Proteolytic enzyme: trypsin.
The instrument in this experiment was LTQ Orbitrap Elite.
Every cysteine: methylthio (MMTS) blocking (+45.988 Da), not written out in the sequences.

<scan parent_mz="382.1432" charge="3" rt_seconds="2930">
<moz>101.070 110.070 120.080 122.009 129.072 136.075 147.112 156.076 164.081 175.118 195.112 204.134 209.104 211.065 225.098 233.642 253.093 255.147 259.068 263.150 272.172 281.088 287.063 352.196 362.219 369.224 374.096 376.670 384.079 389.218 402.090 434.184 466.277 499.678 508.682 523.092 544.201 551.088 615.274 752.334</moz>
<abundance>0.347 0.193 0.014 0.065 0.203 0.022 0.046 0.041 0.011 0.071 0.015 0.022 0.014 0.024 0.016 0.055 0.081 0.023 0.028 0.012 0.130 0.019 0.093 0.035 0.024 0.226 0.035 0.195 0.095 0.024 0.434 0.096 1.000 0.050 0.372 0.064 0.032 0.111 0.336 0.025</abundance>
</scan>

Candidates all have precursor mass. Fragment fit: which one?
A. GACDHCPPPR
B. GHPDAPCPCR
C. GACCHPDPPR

The peptide is GACDHCPPPR (A). The counts of b and y ions that match are 11 for A, 2 for B and 6 for C.

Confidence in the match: very high
Annotation:
a2 101.070
imm H 110.070
y1 175.118
PP internal 195.112
DH-CO internal 225.098
y4++ 233.642
DH internal 253.093
y2-NH3 255.147
HC-CO internal 259.068
y2 272.172
HC internal 287.063
y3-NH3 352.196
y3 369.224
y6++ 376.670
CDH internal 402.090
y7++ 434.184
y4 466.277
y8-H2O++ 499.678
y8++ 508.682
y9++ 544.201
CDHC internal 551.088
y5 615.274
y6 752.334